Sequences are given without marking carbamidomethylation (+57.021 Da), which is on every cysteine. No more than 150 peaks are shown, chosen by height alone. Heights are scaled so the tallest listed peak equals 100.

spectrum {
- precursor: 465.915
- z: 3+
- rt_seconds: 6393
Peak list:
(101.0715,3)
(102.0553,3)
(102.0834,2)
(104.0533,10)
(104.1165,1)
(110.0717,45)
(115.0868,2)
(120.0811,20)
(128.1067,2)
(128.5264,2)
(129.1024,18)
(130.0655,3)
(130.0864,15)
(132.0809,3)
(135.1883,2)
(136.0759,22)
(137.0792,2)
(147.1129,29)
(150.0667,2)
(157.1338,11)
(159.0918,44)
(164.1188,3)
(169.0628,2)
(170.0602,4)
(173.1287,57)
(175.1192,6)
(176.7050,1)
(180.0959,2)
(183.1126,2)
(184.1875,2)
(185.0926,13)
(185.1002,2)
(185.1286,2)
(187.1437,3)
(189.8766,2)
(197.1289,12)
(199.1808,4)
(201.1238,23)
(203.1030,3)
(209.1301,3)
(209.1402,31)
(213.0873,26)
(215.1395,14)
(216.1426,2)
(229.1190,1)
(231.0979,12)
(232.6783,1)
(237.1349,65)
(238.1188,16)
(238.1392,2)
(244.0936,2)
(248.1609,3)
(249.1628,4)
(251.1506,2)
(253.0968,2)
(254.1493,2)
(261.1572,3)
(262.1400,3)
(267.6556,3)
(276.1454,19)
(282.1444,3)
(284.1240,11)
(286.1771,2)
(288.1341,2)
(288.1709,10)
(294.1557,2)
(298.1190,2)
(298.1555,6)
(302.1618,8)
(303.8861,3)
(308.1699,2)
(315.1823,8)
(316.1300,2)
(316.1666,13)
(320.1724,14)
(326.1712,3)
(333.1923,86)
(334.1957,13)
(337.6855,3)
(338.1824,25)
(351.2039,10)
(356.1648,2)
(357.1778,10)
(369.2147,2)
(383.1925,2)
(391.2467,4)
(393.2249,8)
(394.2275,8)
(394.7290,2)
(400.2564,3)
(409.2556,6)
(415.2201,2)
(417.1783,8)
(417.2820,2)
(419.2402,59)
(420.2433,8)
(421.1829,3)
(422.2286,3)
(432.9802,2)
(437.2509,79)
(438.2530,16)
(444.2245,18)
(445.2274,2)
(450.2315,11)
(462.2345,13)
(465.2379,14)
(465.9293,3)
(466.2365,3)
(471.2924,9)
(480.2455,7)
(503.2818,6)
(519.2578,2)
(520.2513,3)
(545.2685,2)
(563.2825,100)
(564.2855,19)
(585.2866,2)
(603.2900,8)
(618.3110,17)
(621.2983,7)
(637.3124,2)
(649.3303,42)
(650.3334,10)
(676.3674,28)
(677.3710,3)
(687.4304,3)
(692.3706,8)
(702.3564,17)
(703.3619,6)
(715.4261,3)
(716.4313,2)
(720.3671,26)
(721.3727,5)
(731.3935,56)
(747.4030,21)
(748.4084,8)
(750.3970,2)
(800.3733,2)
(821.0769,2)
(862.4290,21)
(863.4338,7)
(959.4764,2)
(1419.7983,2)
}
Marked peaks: 147.1129 = y1 +K; 333.1923 = y2 +W; 462.2345 = y3 +E; 563.2825 = y4 +T; 282.1444 = y4++; 676.3674 = y5 +I; 747.4030 = y6 +A; 862.4290 = y7 +D; 959.4764 = y8 +P; 480.2455 = y8++; 237.1349 = b2 +HV; 338.1824 = b3 +T; 437.2509 = b4 +V; 267.6556 = b5++ +P; 649.3303 = b6 +D; 720.3671 = b7 +A; 129.1024 = y1-H2O; 130.0864 = y1-NH3; 315.1823 = y2-H2O; 316.1666 = y2-NH3; 444.2245 = y3-H2O; 545.2685 = y4-H2O; 320.1724 = b3-H2O; 419.2402 = b4-H2O; 702.3564 = b7-H2O; 209.1402 = a2; 409.2556 = a4; 692.3706 = a7; 157.1338 = internal-AI-CO; 173.1287 = internal-VT-CO; 183.1126 = internal-VT-H2O; 185.0926 = internal-PD-CO; 185.1286 = internal-AI; 187.1437 = internal-IT-CO; 197.1289 = internal-VP; 201.1238 = internal-VT; 203.1030 = internal-TE-CO; 213.0873 = internal-PD; 215.1395 = internal-IT; 231.0979 = internal-TE; 284.1240 = internal-PDA; 286.1771 = internal-AIT; 288.1341 = internal-EW-CO; 298.1190 = internal-EW-H2O; 316.1300 = internal-EW; 383.1925 = internal-VPDA; 415.2201 = internal-AITE; 417.1783 = internal-TEW; 102.0553 = E immonium; 110.0717 = H immonium; 159.0918 = W immonium; 216.1426 = internal-IT isotope; 238.1392 = b2 isotope; 334.1957 = y2 isotope; 420.2433 = b4-H2O isotope; 438.2530 = b4 isotope; 445.2274 = y3-H2O isotope; 564.2855 = y4 isotope; 650.3334 = b6 isotope; 677.3710 = y5 isotope; 703.3619 = b7-H2O isotope; 721.3727 = b7 isotope; 748.4084 = y6 isotope; 863.4338 = y7 isotope
ID: HVTVPDAITEWK
Confidence: confident
Lower-ranked matches: none
Modifications: none; Elemental formula: C64H98N16O19; Protein: Alpha-2-macroglobulin-like protein 1 (A2ML1, A8K2U0); Neutral mass: 1394.723 Da; Residues whose order the peaks leave open: H1-V2

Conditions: The sample was obtained from Homo sapiens. Conditions of this sample: material: stimulated saliva; extract: LysC and trypsin digest; method: nano-LC C18 reversed phase, Q Exactive HF, top12 DDA HCD. Peptides were fragmented with HCD.